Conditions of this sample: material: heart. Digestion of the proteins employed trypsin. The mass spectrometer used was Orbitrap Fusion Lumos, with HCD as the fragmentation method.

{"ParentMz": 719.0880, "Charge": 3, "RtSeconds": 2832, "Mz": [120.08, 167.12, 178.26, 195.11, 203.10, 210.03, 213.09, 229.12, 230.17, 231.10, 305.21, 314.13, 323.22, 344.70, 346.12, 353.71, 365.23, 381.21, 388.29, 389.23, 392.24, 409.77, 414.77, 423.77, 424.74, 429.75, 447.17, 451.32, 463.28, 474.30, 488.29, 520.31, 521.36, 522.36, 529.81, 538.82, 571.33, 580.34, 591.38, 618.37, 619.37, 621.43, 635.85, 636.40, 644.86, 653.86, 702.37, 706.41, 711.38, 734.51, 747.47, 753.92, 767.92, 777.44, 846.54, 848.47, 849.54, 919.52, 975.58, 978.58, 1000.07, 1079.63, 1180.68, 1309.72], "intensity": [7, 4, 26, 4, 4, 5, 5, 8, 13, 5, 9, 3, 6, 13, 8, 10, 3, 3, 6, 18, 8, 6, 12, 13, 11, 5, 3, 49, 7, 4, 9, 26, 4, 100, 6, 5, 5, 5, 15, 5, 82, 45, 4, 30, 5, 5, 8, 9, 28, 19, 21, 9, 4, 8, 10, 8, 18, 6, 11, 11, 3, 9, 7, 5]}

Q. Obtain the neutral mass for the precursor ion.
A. Subtract 1.00728 from the m/z and multiply the result by 3: 2154.242 Da.

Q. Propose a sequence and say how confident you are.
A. SAGVK[+304.2071]VETTEDLVAK[+304.2071] (confidence 99%)

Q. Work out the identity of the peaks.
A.
m/z 203.10: int TT
m/z 213.09: int ET-H2O
m/z 229.12: int VE
m/z 231.10: int ET
m/z 305.21: cleaved tag
m/z 346.12: int TED
m/z 365.23: b5-H2O²⁺
m/z 414.77: b6-H2O²⁺
m/z 423.77: b6²⁺
m/z 447.17: int TTED
m/z 451.32: y1
m/z 488.29: b7²⁺
m/z 522.36: y2
m/z 529.81: b8-H2O²⁺
m/z 538.82: b8²⁺
m/z 580.34: b9-H2O²⁺
m/z 621.43: y3
m/z 644.86: b10-H2O²⁺
m/z 653.86: b10²⁺
m/z 702.37: b11-H2O²⁺
m/z 711.38: b11²⁺
m/z 734.51: y4
m/z 747.47: b5
m/z 767.92: b12²⁺
m/z 846.54: b6
m/z 849.54: y5
m/z 975.58: b7
m/z 978.58: y6
m/z 1079.63: y7
m/z 1180.68: y8
m/z 1309.72: y9

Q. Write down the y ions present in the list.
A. y1, y2, y3, y4, y5, y6, y7, y8 and y9.

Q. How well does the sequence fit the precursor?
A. Computed m/z 719.0870, giving +1.3 ppm error.

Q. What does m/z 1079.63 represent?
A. The identity of the m/z 1079.63 peak is y7: the last 7 residues (TEDLVAK), charge 1+.

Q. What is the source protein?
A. Electron transfer flavoprotein subunit beta (Etfb, Q9DCW4), residues 234 to 248.